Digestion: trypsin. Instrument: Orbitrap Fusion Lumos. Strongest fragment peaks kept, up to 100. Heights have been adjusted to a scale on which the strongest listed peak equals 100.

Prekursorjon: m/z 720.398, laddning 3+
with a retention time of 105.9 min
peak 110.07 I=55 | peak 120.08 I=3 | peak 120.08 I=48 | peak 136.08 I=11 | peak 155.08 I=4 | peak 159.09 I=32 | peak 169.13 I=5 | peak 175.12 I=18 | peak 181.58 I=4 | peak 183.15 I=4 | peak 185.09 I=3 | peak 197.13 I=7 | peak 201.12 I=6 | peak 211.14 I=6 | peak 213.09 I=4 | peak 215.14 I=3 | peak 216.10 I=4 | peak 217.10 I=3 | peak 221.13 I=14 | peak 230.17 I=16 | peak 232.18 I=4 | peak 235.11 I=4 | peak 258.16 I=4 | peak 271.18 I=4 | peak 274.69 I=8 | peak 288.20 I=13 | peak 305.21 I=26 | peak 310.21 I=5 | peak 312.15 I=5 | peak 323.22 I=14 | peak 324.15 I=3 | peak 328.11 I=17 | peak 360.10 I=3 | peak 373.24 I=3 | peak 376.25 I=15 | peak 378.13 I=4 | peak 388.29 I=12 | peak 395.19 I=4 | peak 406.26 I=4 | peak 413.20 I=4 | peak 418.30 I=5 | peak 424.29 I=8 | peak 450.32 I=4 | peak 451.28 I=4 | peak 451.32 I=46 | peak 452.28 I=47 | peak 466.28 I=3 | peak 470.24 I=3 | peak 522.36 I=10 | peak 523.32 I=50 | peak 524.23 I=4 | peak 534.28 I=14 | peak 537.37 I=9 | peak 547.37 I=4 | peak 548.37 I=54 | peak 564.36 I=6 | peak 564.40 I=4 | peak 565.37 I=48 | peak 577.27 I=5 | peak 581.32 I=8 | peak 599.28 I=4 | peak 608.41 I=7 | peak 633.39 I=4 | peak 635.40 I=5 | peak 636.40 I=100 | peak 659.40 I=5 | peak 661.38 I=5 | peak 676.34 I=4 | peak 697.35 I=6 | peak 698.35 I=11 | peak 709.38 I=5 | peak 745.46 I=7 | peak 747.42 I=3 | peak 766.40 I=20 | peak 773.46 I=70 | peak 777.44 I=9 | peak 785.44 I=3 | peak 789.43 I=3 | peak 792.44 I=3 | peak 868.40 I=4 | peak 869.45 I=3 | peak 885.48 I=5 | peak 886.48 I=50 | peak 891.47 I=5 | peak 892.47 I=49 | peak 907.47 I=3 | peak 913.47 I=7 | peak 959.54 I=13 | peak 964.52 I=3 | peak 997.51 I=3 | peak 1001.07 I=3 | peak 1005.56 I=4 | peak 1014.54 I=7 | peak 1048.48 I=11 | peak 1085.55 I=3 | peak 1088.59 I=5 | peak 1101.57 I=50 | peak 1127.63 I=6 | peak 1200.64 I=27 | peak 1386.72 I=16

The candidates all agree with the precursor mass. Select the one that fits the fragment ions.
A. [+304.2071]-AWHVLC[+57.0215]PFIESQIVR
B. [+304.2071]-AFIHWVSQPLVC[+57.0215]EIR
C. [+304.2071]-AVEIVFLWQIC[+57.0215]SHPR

[+304.2071]-AFIHWVSQPLVC[+57.0215]EIR, choice B. Matched b and y ions: 4 for A, 16 for B and 3 for C.

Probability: 99%
Peak assignments:
  175.12 y1
  288.20 y2
  577.27 y4
  676.34 y5
  789.43 y6
  886.48 y7
  1014.54 y8
  1101.57 y9
  1200.64 y10
  1386.72 y11
  892.47 y14(2+)
  376.25 b1
  523.32 b2
  636.40 b3
  773.46 b4
  959.54 b5
  271.18 y2-NH3
  869.45 y7-NH3
  997.51 y8-NH3
  1127.63 b7-H2O
  608.41 a3
  745.46 a4
  183.15 PL-CO internal
  211.14 PL internal
  216.10 SQ internal
  310.21 PLV internal
  324.15 HW internal
  470.24 PLVC[+57.0215] internal
  599.28 PLVC[+57.0215]E internal
  110.07 imm. H
  120.08 imm. F
  159.09 imm. W
  305.21 whole tag
Likely also present: [+304.2071]-FIPDDITFDDEPK[+304.2071] (3+, m/z 720.72): y1 451.32, y2 548.37, b2 565.37, b4 777.44, y4 792.44, y5 907.47, b6 1005.56